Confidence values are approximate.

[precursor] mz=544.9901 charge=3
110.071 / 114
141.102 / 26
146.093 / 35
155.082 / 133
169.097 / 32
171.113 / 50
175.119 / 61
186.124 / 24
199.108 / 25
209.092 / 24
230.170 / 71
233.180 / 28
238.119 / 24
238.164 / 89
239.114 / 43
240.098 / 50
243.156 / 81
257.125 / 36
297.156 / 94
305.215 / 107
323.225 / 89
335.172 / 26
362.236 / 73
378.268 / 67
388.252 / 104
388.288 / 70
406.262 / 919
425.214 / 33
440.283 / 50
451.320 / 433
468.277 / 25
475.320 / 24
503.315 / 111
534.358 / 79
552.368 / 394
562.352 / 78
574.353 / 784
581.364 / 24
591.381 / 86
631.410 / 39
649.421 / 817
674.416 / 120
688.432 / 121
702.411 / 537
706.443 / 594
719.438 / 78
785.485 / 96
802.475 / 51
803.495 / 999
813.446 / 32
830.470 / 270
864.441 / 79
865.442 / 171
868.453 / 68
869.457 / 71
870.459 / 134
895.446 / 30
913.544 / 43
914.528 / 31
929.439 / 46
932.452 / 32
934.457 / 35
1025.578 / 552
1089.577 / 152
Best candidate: [TMTpro]-TPAQQPGPTK[TMTpro] (99%)
Modifications: a TMTpro tag on the N-terminus and a TMTpro tag on K10
Monoisotopic mass: 1631.9492 Da
From protein: Protein piccolo (Pclo, Q9JKS6)
Species: Rattus norvegicus
Neutral mass: 1631.948 Da
Residues whose order the peaks leave open: none
Fragment annotation: y1 at 451.32, y2 at 552.37, y3 at 649.42, y4 at 706.44, y5 at 803.50, b1 at 406.26, b2 at 503.32, b3 at 574.35, b4 at 702.41, b5 at 830.47, y2-H2O at 534.36, y3-H2O at 631.41, y4-H2O at 688.43, y5-H2O at 785.49, y6-H2O at 913.54, y6-NH3 at 914.53, b5-NH3 at 813.45, a1 at 378.27, a2 at 475.32, a4 at 674.42, a5 at 802.48, int PA-CO at 141.10, int PG at 155.08, int PA at 169.10, int PT-CO at 171.11, int PT at 199.11, int QQ at 257.13, int PAQ at 297.16, int PAQQ at 425.21, tag ion at 305.22

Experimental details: Species: Rattus norvegicus. Sample details: material: hippocampus; time: young adult (8 weeks old at start); tmt mix: ethanol gavage and water gavage rats; fraction: 4. The protein sample was treated with trypsin for digestion. These spectra were measured on Q Exactive HF.